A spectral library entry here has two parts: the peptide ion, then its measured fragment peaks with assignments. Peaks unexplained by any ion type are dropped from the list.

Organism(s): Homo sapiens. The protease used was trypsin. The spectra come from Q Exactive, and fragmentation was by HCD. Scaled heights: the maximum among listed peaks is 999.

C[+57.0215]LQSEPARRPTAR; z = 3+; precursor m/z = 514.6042
101.071	97	imm. Q
133.043	225	a1
157.108	33	y1-18
175.119	246	y1
246.127	999	a2
274.122	171	b2
292.164	68	y5-17^2
402.176	49	b3
423.565	36	y11^3
444.256	128	y4
454.264	209	y8-17^2
461.259	82	y12^3
462.776	334	y8^2
508.599	165	precursor-18^3
508.929	396	precursor-17^3
518.292	29	y9-18^2
549.774	71	b9^2
562.301	388	y10-17^2
570.814	248	y10^2
625.837	149	y11-18^2
626.330	617	y11-17^2
634.843	468	y11^2
682.870	109	y12-17^2
684.344	58	b12^2
691.384	152	y12^2
Reliability: 95%